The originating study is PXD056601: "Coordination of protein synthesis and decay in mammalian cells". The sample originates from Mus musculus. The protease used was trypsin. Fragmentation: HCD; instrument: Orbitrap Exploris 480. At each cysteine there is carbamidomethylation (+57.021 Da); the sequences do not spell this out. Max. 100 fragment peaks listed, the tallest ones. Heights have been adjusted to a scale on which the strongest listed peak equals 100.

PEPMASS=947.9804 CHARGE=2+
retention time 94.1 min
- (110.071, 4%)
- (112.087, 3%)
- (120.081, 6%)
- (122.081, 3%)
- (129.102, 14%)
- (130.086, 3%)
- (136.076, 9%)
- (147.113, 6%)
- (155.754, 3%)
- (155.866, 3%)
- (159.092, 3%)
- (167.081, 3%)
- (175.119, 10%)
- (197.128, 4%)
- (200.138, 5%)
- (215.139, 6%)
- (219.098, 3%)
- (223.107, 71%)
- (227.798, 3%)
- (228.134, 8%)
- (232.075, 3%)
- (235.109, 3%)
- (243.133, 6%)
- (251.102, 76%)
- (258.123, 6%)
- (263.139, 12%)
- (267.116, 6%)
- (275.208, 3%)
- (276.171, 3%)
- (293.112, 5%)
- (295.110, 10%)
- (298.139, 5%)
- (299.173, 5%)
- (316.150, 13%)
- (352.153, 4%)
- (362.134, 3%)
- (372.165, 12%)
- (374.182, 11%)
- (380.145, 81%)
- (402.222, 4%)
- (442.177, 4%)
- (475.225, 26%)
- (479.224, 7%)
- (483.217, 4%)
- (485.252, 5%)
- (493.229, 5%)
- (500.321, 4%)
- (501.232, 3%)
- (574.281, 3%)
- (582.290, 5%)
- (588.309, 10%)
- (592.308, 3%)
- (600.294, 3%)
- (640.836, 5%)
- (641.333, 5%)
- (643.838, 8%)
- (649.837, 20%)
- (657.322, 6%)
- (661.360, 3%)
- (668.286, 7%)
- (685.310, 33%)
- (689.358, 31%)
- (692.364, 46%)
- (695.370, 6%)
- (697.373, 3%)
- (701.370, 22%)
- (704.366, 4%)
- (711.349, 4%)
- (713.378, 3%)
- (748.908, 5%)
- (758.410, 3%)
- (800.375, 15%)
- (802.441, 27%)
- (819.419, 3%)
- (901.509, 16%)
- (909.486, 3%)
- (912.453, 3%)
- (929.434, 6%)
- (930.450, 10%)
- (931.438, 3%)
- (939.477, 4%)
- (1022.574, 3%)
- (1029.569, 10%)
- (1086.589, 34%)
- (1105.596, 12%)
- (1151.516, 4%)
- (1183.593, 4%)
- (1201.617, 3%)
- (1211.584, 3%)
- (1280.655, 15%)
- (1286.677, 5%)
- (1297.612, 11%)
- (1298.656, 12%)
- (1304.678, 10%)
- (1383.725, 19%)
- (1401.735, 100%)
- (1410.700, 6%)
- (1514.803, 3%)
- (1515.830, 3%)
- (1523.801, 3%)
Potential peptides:
1. AWNLICDVSREEFKK	90%
Modified residues: only the fixed ones
Precursor mass error: +2.9 ppm
Share of listed intensity explained: 9%
Bond coverage: 8 of 14
Precursor neutral mass: 1893.946 Da
Annotation: 112.087 [immonium R-17]; 120.081 [immonium F]; 129.102 [y1-18]; 130.086 [y1-17]; 147.113 [y1]; 159.092 [immonium W]; 258.123 [b2]; 275.208 [y2]; 372.165 [b3]; 485.252 [b4]; 819.419 [y13^2]; 912.453 [y14^2]; 939.477 [parent-17^2]; 1022.574 [y8]; 1297.612 [y10]; 1410.700 [y11]; 1523.801 [y12]